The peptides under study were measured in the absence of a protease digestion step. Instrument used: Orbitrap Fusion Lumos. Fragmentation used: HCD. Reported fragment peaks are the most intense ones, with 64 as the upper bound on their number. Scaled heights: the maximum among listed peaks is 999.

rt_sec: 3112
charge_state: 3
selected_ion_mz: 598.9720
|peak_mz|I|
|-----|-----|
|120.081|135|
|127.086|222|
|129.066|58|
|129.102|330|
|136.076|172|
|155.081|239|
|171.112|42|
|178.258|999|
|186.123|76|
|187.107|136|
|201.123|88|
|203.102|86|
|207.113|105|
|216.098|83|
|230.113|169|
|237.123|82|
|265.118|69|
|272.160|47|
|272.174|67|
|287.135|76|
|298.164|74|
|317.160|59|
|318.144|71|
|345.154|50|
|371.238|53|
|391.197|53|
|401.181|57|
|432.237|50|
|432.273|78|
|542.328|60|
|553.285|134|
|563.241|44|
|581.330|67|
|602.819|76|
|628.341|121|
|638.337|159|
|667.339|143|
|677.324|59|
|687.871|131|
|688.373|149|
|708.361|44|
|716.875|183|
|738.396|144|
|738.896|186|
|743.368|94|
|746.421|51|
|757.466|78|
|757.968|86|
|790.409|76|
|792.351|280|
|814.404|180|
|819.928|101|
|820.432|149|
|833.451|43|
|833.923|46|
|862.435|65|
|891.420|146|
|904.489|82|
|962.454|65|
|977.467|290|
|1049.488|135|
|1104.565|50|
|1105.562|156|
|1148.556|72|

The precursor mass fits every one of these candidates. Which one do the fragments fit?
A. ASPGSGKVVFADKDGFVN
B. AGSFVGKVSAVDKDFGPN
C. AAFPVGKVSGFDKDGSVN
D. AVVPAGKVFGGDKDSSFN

B, peptide AGSFVGKVSAVDKDFGPN. b and y ions matched to peaks: 1 for A, 18 for B, 1 for C and 2 for D.

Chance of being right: 0.99
Marked peaks:
- y7, 792.35
- y14²⁺, 716.88
- y2, 230.11
- y8, 891.42
- y13²⁺, 667.34
- y10, 1049.49
- imm F, 120.08
- b3, 216.10
- b10, 904.49
- y3, 287.14
- y15²⁺, 790.41
- y11, 1148.56
- y9, 962.45
- y17²⁺, 862.44
- y6, 677.32
- b2, 129.07
- internal-KDF, 391.20
- b8, 746.42
- b4-H2O, 345.15
- y16²⁺, 833.92
- y14-NH3²⁺, 708.36
- b9, 833.45
Further peaks fit a co-eluting peptide: GPYTVAVKYADQEVPR (3+, m/z 598.31): b2 155.08, b3 318.14, y3 371.24, y5 628.34, y6 743.37, y7 814.40, y8 977.47, y9 1105.56